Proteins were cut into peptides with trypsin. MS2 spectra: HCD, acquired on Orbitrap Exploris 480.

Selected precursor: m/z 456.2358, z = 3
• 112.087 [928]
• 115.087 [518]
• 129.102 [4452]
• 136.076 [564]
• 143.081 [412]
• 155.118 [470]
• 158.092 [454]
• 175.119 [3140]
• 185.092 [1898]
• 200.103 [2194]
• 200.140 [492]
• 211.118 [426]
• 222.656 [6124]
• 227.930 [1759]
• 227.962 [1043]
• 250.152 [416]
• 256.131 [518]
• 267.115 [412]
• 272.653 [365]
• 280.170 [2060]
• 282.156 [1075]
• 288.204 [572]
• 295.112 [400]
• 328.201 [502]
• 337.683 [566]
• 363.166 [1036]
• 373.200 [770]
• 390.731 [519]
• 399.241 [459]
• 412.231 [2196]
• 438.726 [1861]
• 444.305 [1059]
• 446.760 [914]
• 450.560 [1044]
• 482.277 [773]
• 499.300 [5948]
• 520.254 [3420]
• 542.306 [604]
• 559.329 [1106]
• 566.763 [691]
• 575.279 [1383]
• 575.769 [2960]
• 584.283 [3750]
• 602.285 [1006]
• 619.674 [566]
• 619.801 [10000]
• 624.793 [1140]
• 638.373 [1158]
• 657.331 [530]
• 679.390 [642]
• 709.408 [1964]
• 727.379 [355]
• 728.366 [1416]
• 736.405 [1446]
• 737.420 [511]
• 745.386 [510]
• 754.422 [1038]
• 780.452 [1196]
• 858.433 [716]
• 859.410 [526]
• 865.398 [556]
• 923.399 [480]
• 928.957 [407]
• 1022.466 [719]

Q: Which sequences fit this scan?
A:
#1 KAQYMAN(+0.98)DLRR	very strong

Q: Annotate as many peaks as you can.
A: 112.087 imm R-NH3 | 136.076 imm Y | 158.092 y1-NH3 | 175.119 y1 | 200.103 AQ internal | 200.140 b2 | 222.656 y3++ | 267.115 YM-CO internal | 280.170 y4++ | 295.112 YM internal | 328.201 b3 | 337.683 y5++ | 363.166 AQY internal | 373.200 y6++ | 438.726 y7++ | 444.305 y3 | 450.560 precursor-NH3+++ | 520.254 y8++ | 542.306 y4-NH3 | 559.329 y4 | 575.279 y9-H2O++ | 575.769 y9-NH3++ | 584.283 y9++ | 619.801 y10++ | 657.331 y5-NH3 | 727.379 y6-H2O | 728.366 y6-NH3 | 858.433 y7-H2O | 859.410 y7-NH3 | 923.399 b8 | 1022.466 y8-NH3

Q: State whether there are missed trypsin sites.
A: missed=2; after K1 and R10.